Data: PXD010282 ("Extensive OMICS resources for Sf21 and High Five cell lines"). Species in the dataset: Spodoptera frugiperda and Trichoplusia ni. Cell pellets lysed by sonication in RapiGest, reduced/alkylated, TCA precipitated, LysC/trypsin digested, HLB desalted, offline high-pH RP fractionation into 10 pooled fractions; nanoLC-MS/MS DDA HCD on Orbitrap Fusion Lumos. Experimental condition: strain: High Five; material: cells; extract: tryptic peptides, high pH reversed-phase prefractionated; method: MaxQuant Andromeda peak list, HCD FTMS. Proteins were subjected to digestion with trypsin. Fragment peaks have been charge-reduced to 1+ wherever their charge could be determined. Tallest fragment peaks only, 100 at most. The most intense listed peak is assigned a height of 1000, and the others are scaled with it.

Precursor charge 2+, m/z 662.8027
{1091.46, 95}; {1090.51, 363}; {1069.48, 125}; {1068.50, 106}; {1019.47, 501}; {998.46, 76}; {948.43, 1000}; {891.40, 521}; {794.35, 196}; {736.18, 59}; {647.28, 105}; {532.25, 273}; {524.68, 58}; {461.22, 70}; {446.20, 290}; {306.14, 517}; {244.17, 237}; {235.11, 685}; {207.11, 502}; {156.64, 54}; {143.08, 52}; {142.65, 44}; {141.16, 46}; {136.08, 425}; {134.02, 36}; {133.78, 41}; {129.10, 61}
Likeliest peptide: YAAAGPFDAGC(+57.02)PK
Chance of being right: 0.99
Mods: carbamidomethylation on C11
Precursor mass error: -0.7 ppm
Cleavages seen: 9 of 12
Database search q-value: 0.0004
Observed mass: 1323.591 Da
Stretches of unproven order: Y1-A2, G10-C11, P12-K13
Fragment assignments: 129.10: y1-18, 136.08: Y immonium, 143.08: internal AA, 207.11: a2, 235.11: b2, 244.17: y2, 306.14: b3, 446.20: y8^2, 461.22: y4, 532.25: y5, 647.28: y6, 794.35: y7, 891.40: y8, 948.43: y9, 1019.47: y10